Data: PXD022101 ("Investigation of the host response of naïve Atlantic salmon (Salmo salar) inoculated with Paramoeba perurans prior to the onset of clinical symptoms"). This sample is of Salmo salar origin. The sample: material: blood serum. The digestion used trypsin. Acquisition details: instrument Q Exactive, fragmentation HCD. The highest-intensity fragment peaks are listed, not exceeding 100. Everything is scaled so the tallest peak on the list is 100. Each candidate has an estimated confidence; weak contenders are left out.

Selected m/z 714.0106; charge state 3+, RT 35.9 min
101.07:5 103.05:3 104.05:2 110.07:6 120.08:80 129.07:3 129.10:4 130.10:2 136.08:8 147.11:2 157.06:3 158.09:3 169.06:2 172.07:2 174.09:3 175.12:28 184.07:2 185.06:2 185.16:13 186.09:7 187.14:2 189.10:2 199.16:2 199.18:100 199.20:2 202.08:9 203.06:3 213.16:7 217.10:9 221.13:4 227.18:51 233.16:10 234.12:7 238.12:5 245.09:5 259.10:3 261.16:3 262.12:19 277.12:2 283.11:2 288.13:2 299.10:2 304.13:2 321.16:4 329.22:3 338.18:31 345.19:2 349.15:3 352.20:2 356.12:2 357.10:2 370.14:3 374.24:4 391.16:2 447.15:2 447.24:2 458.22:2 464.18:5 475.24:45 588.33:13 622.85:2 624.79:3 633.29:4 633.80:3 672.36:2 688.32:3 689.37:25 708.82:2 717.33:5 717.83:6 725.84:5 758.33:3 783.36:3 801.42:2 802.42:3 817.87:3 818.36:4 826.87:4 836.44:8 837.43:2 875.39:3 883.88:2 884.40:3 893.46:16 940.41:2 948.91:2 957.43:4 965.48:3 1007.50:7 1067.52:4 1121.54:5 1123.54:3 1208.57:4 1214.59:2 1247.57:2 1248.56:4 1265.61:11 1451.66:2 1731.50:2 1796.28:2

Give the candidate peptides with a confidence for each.
ILFNSDGQGSNNGFTIHYR (prob. 0.99)

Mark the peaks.
immonium Q = 101.07; immonium H = 110.07; immonium F = 120.08; immonium Y = 136.08; y1-17 = 158.09; internal NG = 172.07; internal NS-28 = 174.09; y1 = 175.12; internal NS-18 = 184.07; internal SD-18 = 185.06; internal GQ = 186.09; a2 = 199.18; internal NS = 202.08; internal SD = 203.06; b2 = 227.18; internal LF-28 = 233.16; internal FN-28 = 234.12; y3^2 = 238.12; internal GSN = 259.10; internal LF = 261.16; internal FN = 262.12; y2-17 = 321.16; y2 = 338.18; y5^2 = 345.19; internal FNS = 349.15; internal TIH = 352.20; b3 = 374.24; y7^2 = 447.24; y3-17 = 458.22; internal FNSD = 464.18; y3 = 475.24; y4 = 588.33; y11-17^2 = 624.79; y5 = 689.37; y13-17^2 = 717.33; y13-17^2 iso1 = 717.83; y13^2 = 725.84; y14^2 = 783.36; y15-18^2 = 817.87; y15-17^2 = 818.36; y15^2 = 826.87; y6 = 836.44; y16-17^2 = 875.39; y7 = 893.46; y17-17^2 = 948.91; y17^2 = 957.43; y8 = 1007.50; y9 = 1121.54; b12 = 1247.57; y11 = 1265.61; b14 = 1451.66

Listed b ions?
b2, b3, b12 and b14.